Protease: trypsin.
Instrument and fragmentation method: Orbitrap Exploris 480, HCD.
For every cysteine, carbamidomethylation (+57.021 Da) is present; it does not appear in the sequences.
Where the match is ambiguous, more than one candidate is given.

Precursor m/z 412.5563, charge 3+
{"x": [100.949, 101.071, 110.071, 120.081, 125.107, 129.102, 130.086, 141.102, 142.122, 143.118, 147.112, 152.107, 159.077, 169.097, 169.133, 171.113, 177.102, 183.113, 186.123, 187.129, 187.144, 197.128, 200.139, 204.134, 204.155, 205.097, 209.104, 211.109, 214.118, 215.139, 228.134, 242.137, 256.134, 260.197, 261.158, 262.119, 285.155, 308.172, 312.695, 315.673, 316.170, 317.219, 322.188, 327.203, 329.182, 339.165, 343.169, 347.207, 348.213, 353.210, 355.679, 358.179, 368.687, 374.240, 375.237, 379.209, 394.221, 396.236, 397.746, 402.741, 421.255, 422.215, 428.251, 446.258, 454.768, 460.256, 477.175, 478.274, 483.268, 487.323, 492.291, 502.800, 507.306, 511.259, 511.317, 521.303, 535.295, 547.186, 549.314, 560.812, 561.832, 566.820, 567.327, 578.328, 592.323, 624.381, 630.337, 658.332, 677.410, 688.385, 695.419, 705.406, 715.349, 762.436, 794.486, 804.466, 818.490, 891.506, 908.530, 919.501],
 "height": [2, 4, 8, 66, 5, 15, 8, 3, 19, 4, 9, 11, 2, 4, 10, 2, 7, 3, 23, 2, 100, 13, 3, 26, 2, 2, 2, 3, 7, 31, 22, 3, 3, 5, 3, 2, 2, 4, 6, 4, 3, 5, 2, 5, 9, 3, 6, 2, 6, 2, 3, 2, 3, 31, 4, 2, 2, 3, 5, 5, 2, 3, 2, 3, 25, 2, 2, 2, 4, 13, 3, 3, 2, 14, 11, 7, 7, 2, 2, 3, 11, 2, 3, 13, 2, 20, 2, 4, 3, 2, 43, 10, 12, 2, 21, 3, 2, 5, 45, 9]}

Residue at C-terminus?
Lysine (K).

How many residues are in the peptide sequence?
It contains 12 residues.

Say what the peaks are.
147.112 = y1; 204.134 = y2; 317.219 = y3; 374.240 = y4; 521.303 = y5; 261.158 = y5^2+; 578.328 = y6; 560.812 = y11^2+; 343.169 = b3; 511.259 = b5; 256.134 = b5^2+; 658.332 = b6; 715.349 = b7; 358.179 = b7^2+; 129.102 = y1-H2O; 130.086 = y1-NH3; 186.123 = y2-H2O; 422.215 = b4-H2O; 159.077 = a2; 483.268 = a5; 630.337 = a6; 228.134 = internal GIG; 262.119 = internal GFG; 396.236 = internal ARPA; 120.081 = immonium F; 187.129 = y2-H2O M+1

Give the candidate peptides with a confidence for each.
N(+0.98)ARPAFGFGIGK (99%)

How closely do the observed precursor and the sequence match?
The calculated m/z comes out at 412.5559, for an error of +1.0 ppm.

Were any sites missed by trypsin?
No, none.